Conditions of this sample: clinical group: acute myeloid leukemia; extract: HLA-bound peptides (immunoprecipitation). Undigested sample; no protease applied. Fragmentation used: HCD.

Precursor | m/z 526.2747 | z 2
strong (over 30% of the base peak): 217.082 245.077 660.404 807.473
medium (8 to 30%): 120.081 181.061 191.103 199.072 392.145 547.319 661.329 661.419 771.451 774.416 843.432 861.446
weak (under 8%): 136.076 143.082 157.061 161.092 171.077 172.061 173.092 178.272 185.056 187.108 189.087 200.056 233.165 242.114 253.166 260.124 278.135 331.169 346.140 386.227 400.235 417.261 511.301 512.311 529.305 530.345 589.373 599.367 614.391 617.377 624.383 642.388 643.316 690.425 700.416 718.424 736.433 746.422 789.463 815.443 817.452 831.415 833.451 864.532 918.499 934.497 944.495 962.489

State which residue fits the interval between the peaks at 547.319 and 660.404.
The gap equals 113.085 and corresponds to leucine or isoleucine (L/I), which has a residue mass of 113.084.

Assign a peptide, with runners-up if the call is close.
DEFLRISTA, 99%

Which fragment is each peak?
mz,ion
120.081,Imm-F
161.092,ST-CO internal
171.077,ST-H2O internal
173.092,y2-H2O
189.087,ST internal
191.103,y2
217.082,a2
245.077,b2
260.124,y3-H2O
278.135,y3
331.169,b5++
392.145,b3
417.261,FLR internal
529.305,y5-H2O
530.345,FLRI internal
547.319,y5
642.388,y6-H2O
643.316,b5-H2O
660.404,y6
661.329,b5
746.422,a6
774.416,b6
789.463,y7-H2O
807.473,y7
833.451,a7
843.432,b7-H2O
861.446,b7
918.499,y8-H2O
934.497,a8
962.489,b8